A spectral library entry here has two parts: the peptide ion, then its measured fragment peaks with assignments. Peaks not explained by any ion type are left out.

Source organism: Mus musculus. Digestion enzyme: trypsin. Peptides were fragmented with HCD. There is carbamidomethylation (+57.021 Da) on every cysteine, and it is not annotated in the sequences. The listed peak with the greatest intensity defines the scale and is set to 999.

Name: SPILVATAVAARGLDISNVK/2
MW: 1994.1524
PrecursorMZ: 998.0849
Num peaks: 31
129.102 99 y1-H2O+
130.087 101 y1-NH3+
147.113 258 y1+
157.097 256 a2+
183.149 105 int. PI-CO
185.092 390 b2+
202.082 85 int. SN
211.144 235 int. PI
246.181 95 y2+
280.166 280 b3-H2O+
298.176 995 b3+
324.228 136 int. PIL
360.225 97 y3+
383.265 355 a4+
393.250 114 b4-H2O+
411.260 999 b4+
447.257 92 y4+
482.333 97 a5+
510.330 243 b5+
560.339 259 y5+
581.366 77 b6+
1143.645 353 y11+
1242.716 263 y12+
1313.746 108 y13+
1414.798 419 y14+
1435.818 377 b15+
1468.797 85 y15-NH3+
1485.842 592 y15+
1584.906 418 y16+
1697.983 75 y17+
1749.970 89 b18+
Estimated confidence: 99%

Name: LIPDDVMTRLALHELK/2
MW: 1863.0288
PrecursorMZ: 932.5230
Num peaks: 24
110.072 559 imm(H)
129.103 243 y1-H2O+
130.087 201 y1-NH3+
147.113 424 y1+
199.181 999 a2+
213.087 99 int. PD
227.176 188 b2+
239.114 52 int. HE-CO
260.197 271 y2+
267.109 238 int. HE
328.114 273 int. PDD
371.229 267 y3-H2O+
380.193 139 int. LHE
389.240 161 y3+
427.183 107 int. PDDV
526.297 249 y4+
655.884 181 y11++
713.397 146 y12++
810.431 96 y14-H2O++
819.438 847 y14++
1211.690 102 y10+
1310.749 117 a12+
1338.740 67 b12+
1637.868 427 y14+
Estimated confidence: 99%

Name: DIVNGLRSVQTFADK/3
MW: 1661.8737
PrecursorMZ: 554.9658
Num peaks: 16
101.071 17 imm(Q)
120.081 258 imm(F)
129.102 177 y1-H2O+
130.087 128 y1-NH3+
147.113 165 y1+
201.123 999 a2+
221.128 22 int. TF-CO
229.119 167 b2+
249.123 18 int. TF
262.140 143 y2+
333.177 75 y3+
334.139 18 int. FAD
480.244 24 y4+
611.330 19 y11++
668.353 85 y12++
717.888 71 y13++
Estimated confidence: 99%